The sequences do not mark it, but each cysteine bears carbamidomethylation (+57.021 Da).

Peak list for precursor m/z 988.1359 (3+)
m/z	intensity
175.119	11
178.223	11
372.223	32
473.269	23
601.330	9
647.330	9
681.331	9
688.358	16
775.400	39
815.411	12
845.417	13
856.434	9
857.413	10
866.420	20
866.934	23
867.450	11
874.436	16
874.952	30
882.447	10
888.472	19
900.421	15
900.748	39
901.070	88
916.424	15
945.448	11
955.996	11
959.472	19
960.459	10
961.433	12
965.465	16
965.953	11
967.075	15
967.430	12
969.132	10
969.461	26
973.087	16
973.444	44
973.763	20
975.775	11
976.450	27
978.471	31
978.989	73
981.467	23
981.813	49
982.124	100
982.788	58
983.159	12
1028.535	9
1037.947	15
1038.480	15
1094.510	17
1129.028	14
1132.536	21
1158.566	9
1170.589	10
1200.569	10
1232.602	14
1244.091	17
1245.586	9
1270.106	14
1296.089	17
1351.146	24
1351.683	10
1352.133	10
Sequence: IEKLSDDEEVDITDEVDELSSQTPQK
Estimated confidence: probable, 90%
Chemical formula: C123H200N30O54
Calculated monoisotopic mass: 2961.3826 Da
Precursor mass error: +1.1 ppm
Intensity explained: 30%
Bond coverage: 10 of 25
Observed mass: 2961.386 Da
Residues the ladder does not order: I1-V10, I12-V16, P24-K26
Labelled peaks: y3 at 372.223; y4 at 473.269; y5 at 601.330; y6 at 688.358; y7 at 775.400; y15^2+ at 845.417; y8 at 888.472; b17^2+ at 973.444; precursor-H2O^3+ at 982.124; b18^2+ at 1037.947; b19^2+ at 1094.510; b20-H2O^2+ at 1129.028; y10 at 1132.536; b10 at 1158.566; b22^2+ at 1245.586; b23^2+ at 1296.089; y24-NH3^2+ at 1352.133

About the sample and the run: Experimental condition: run type: standard. Fragmentation method: HCD. The peptides are synthetic standards.